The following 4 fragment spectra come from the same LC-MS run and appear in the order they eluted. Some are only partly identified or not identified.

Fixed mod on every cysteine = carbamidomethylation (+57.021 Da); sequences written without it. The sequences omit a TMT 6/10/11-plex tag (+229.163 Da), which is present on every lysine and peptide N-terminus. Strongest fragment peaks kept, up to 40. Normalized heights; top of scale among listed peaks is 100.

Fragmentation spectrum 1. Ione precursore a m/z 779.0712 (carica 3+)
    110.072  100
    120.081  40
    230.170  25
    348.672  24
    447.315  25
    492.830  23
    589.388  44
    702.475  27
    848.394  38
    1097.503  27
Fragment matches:
447.315,y(2)
589.388,y(4)
702.475,y(5)
848.394,b(6)
110.072,imm H
120.081,imm F
230.170,cleaved tag
Sequences that fit: {"SQSSNDTFPTAMHIAAAK": "60%"}

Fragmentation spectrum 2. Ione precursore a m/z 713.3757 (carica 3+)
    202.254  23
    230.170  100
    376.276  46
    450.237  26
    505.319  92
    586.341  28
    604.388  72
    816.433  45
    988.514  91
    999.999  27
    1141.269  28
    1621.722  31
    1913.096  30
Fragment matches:
376.276,y(1)
505.319,y(2)
604.388,y(3)
586.341,b(4)
816.433,b(6)
988.514,b(8)
230.170,cleaved tag
Sequences that fit: {"VGEATETALCCLVEK": "90%"}
Backbone bonds with an ion: 6 of 14
Residues the ladder does not order: V1-A4, T5-E6, T7-A8, L9-L12

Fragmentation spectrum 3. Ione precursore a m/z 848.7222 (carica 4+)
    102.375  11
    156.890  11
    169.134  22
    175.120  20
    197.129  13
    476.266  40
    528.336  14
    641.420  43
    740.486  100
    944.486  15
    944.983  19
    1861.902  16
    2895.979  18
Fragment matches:
175.120,y(1)
476.266,y(4)
528.336,b(3)
641.420,b(4)
740.486,b(5)
169.134,internal VP-CO
197.129,internal VP
Sequences that fit: {"NLALVPVATQVAVPSSVGGMVRPVTGADMGIR": "60%"}

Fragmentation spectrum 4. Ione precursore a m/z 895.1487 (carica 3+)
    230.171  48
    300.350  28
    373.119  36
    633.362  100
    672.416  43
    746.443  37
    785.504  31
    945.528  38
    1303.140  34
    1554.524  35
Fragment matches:
633.362,y(3)
746.443,y(4)
672.416,b(4)
785.504,b(5)
945.528,b(6)
373.119,internal CPD
230.171,cleaved tag
Sequences that fit: {"IETVLCPDPVVICPDLPCK": "90%"}
Backbone bonds with an ion: 5 of 18
Taxon: Danio rerio
Residues the ladder does not order: I1-V4, P7-D15, P17-K19

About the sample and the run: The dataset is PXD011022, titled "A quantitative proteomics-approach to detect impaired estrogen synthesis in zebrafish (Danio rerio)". Sample organism: Danio rerio. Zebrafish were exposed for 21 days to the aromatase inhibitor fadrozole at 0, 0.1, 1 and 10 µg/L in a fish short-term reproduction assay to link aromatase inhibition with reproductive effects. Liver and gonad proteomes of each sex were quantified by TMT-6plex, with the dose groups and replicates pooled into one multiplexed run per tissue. Sample conditions: material: testis; time: 21 days exposure. Protease: trypsin. Recorded on Q Exactive.